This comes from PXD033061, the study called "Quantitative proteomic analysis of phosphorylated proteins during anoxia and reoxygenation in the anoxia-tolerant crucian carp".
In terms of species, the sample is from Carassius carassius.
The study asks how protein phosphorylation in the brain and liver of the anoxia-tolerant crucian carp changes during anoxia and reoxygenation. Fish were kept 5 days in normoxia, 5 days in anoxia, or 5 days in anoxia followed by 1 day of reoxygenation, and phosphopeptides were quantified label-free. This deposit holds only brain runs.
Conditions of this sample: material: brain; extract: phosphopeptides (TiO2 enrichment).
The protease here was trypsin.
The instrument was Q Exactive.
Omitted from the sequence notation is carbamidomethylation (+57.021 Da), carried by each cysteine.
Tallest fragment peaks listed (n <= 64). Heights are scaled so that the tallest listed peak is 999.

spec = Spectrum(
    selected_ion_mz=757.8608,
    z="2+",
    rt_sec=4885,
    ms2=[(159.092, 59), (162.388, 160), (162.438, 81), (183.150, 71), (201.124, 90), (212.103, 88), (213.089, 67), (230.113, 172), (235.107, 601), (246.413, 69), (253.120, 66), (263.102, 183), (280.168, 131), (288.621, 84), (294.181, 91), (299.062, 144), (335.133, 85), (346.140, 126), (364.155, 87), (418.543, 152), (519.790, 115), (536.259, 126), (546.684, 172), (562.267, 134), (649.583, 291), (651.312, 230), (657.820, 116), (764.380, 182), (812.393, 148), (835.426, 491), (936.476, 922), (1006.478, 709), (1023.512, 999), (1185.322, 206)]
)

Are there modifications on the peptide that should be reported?
No.

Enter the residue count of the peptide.
Length: 13 residues.

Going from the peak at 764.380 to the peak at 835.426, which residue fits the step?
The match is alanine (A): gap 71.046, residue mass 71.037.

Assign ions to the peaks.
y2 294.181
y5 651.312
y6 764.380
y7 835.426
y8 936.476
y9 1023.512
b2 263.102
b3 364.155
y9-NH3 1006.478
b3-H2O 346.140
a2 235.107
int. TQ-H2O 212.103
int. TQ 230.113

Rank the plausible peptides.
DFTQSTALNNEFK
Probability correct: 0.99
Not ruled out: none close

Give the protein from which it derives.
Internexin neuronal intermediate filament protein, alpha b (inab, A0A6P6JKB2, Carassius auratus), residues 70 to 82 (other genes whose proteins hold it: 2).

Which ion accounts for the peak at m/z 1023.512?
The ion y9 accounts for m/z 1023.512: the last 9 residues (STALNNEFK), charge 1+.

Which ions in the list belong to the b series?
b2 and b3.